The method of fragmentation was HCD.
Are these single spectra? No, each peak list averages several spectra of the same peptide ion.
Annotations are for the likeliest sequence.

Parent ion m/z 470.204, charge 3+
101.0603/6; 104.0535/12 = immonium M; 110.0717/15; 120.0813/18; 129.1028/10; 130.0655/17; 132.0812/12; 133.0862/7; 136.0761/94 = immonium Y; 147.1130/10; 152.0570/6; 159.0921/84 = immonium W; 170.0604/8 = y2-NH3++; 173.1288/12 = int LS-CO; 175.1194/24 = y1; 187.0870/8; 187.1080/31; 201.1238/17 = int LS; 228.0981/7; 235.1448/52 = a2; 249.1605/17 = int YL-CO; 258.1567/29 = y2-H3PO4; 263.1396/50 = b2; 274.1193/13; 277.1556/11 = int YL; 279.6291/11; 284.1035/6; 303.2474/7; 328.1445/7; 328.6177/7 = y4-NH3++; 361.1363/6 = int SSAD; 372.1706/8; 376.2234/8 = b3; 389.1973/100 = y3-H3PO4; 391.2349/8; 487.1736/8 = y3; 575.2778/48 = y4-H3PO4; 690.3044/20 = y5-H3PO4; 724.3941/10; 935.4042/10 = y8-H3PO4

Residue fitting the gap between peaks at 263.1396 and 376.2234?
Here the gap is 113.0838, a match for leucine or isoleucine (L/I) with its residue mass of 113.0841.

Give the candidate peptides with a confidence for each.
#1 VYLSSADWMT[+79.9663]R (99%)

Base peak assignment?
m/z 389.1973, ion y3-H3PO4, the last 3 residues (MTR), charge 1+ after loss of phosphoric acid.

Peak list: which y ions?
y1 and y3.

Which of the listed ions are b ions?
b2 and b3.